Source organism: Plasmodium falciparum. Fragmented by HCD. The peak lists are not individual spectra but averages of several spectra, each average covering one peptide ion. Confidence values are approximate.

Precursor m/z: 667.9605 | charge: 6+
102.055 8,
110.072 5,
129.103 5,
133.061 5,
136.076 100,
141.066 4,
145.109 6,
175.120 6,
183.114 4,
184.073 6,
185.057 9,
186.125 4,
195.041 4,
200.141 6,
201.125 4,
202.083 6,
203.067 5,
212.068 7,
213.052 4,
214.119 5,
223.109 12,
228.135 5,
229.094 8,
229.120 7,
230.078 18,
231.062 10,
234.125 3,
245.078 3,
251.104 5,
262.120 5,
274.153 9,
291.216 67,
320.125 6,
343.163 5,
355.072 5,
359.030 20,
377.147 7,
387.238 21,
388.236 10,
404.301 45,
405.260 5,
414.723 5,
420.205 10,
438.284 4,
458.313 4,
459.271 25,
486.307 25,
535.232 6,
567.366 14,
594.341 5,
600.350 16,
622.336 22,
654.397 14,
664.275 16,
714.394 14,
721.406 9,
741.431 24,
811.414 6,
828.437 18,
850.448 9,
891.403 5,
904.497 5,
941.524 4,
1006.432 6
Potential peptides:
1. [iTRAQ4plex]-ELVNNNIDNVNFNDDDDNNYDDDGNSYSSYIK[iTRAQ4plex] (very likely, 90%)
Modifications: an iTRAQ 4-plex tag on the N-terminus and an iTRAQ 4-plex tag on K32; Formula: C162[13C]6H244N44[15N]2O68; Theoretical neutral mass: 4001.7191 Da; Residues whose order the peaks leave open: D8-S26
Peak assignments:
102.055 8 [imm. E],
110.072 5 [unknown],
129.103 5 [unknown],
133.061 5 [unknown],
136.076 100 [imm. Y],
141.066 4 [unknown],
145.109 6 [intact tag],
175.120 6 [unknown],
183.114 4 [unknown],
184.073 6 [internal-NS-H2O],
185.057 9 [unknown],
186.125 4 [internal-VN-CO],
195.041 4 [unknown],
200.141 6 [internal-NI-CO],
201.125 4 [internal-ID-CO],
202.083 6 [internal-NS],
203.067 5 [internal-DD-CO],
212.068 7 [unknown],
213.052 4 [unknown],
214.119 5 [internal-VN],
223.109 12 [internal-SY-CO],
228.135 5 [internal-NI],
229.094 8 [internal-NN],
229.120 7 [internal-ID],
230.078 18 [internal-DN],
231.062 10 [internal-DD],
234.125 3 [internal-NF-CO],
245.078 3 [unknown],
251.104 5 [internal-SY],
262.120 5 [internal-NF],
274.153 9 [b1],
291.216 67 [y1],
320.125 6 [unknown],
343.163 5 [internal-NID],
355.072 5 [unknown],
359.030 20 [unknown],
377.147 7 [internal-FND],
387.238 21 [b2],
388.236 10 [b2 M+1],
404.301 45 [y2],
405.260 5 [unknown],
414.723 5 [unknown],
420.205 10 [unknown],
438.284 4 [unknown],
458.313 4 [a3],
459.271 25 [unknown],
486.307 25 [b3],
535.232 6 [unknown],
567.366 14 [y3],
594.341 5 [unknown],
600.350 16 [b4],
622.336 22 [unknown],
654.397 14 [y4],
664.275 16 [unknown],
714.394 14 [b5],
721.406 9 [unknown],
741.431 24 [y5],
811.414 6 [b6-NH3],
828.437 18 [b6],
850.448 9 [unknown],
891.403 5 [unknown],
904.497 5 [y6],
941.524 4 [b7],
1006.432 6 [unknown]